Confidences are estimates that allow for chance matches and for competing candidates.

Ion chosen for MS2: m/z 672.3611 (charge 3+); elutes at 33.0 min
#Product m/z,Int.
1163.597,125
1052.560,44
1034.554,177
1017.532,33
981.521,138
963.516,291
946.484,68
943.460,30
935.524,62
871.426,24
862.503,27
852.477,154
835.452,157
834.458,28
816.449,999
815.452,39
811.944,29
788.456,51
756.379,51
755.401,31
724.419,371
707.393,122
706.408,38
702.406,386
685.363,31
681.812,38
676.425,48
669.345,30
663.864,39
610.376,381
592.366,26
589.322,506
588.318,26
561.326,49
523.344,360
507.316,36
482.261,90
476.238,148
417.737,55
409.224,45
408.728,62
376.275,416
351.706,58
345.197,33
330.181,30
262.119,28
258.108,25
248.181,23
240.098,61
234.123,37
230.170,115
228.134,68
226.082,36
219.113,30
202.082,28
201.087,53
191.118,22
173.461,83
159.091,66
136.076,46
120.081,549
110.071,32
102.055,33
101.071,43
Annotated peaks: 816.449 b5 | 120.081 imm(F) | 589.322 b3 | 376.275 y1 | 702.406 b4 | 610.376 y3 | 724.419 y4 | 523.344 y2 | 963.516 b6 | 1034.554 b7 | 835.452 y5-NH3 | 852.477 y5 | 476.238 b2 | 981.521 y6 | 1163.597 b8 | 707.393 y4-NH3 | 230.170 whole tag | 482.261 y6-H2O++ | 946.484 b6-NH3 | 228.134 int(LN) | 935.524 a6 | 240.098 int(EQ-H2O) | 417.737 y5-H2O++ | 201.087 int(AE) | 788.456 a5 | 561.326 a3 | 1052.560 y7 | 101.071 imm(Q) | 706.408 y4-H2O | 234.123 int(NF-CO) | 1017.532 b7-NH3 | 345.197 b1 | 102.055 imm(E) | 219.113 int(FA) | 202.082 int(NS) | 262.119 int(NF) | 592.366 y3-H2O | 258.108 int(EQ) | 191.118 int(FA-CO)
Best candidate: [TMT6plex]-DMILNFAEQNSFK[TMT6plex] (confident, 99%)
Mods: a TMT 6/10/11-plex tag on the N-terminus and a TMT 6/10/11-plex tag on K13 | Formula: C85[13C]8H145N19[15N]2O26S | Intensity explained: 87% | Cleavages seen: 12 of 12 | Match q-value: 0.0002 | Precursor neutral mass: 2014.061 Da

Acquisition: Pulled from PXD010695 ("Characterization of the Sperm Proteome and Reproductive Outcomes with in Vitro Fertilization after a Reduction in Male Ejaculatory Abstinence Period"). This one is from Homo sapiens. Sample details: material: sperm from semen; clinical group: normal. The protein sample was treated with trypsin for digestion. Measured on Orbitrap Fusion (HCD).